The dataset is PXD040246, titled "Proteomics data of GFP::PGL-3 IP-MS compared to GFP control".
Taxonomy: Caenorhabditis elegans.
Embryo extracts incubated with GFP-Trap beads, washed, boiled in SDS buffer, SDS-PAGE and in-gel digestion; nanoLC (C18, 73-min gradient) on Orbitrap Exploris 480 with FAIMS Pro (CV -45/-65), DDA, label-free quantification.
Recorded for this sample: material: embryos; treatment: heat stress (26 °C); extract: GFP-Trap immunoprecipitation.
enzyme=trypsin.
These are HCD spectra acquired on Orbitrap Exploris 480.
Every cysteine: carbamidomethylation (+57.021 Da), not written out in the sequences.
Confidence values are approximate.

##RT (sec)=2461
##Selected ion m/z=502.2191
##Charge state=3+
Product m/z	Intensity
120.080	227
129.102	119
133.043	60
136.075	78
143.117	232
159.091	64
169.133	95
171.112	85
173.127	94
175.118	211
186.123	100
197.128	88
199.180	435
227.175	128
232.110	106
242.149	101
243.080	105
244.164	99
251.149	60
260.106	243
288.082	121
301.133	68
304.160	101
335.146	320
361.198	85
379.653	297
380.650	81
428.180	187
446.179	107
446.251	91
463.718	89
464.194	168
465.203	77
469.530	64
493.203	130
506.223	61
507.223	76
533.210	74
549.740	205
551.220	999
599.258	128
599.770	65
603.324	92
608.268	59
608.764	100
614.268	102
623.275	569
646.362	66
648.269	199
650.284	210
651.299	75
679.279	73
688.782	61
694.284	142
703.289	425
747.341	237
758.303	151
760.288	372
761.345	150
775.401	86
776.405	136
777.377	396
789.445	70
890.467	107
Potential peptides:
1) VCFSIEPVSECR with a sodium ion in place of a proton (+21.982 Da) (unlocalised) (prob. 90%)
Interpreted peaks: Imm-F at 120.080 | Imm-C(cam) at 133.043 | int. PV-CO at 169.133 | y1 at 175.118 | int. PV at 197.128 | a2 at 232.110 | b2 at 260.106 | y2 at 335.146 | y3-H2O at 446.179 | y3 at 464.194 | y8^2 at 506.223 | y4-H2O at 533.210 | y9^2 at 549.740 | y4 at 551.220 | y10-H2O^2 at 614.268 | y10^2 at 623.275 | y5 at 650.284 | y11-H2O^2 at 694.284 | y11^2 at 703.289 | y6 at 747.341 | b6 at 758.303